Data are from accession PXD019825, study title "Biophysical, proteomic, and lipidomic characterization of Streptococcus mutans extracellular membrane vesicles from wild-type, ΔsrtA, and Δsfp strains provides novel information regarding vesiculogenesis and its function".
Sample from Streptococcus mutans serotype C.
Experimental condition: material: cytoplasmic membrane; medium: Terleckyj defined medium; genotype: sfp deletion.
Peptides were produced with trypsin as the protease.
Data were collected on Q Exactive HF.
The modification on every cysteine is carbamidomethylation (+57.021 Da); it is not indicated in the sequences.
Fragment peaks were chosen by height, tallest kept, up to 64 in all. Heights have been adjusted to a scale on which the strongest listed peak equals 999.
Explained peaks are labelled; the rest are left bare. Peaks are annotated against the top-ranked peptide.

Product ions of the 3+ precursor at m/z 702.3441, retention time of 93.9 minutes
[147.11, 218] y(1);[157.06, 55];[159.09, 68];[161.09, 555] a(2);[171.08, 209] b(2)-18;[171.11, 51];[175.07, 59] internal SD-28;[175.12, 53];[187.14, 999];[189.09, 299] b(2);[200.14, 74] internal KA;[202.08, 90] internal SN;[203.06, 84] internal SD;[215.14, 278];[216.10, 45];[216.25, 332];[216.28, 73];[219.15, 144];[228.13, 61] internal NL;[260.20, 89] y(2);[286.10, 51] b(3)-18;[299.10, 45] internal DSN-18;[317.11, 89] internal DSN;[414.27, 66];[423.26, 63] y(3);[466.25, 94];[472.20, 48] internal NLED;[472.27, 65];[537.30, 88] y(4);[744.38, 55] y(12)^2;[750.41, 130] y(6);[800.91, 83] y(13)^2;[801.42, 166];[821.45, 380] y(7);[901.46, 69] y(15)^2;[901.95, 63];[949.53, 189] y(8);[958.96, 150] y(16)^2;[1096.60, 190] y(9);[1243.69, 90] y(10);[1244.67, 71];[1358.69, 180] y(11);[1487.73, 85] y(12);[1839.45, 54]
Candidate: TSDSNLEDFFKANVNYIK
Assignment confidence: almost certain
Modified residues: none | Molecular formula: C94H141N23O32 | Calculated monoisotopic mass: 2104.0113 Da | Backbone bonds with an ion: 14 of 17 | Protein: Valine--tRNA ligase (valS, Q8DSL1) | Location: 758-775 | Protein's organism: Streptococcus mutans | Measured neutral mass: 2104.010 Da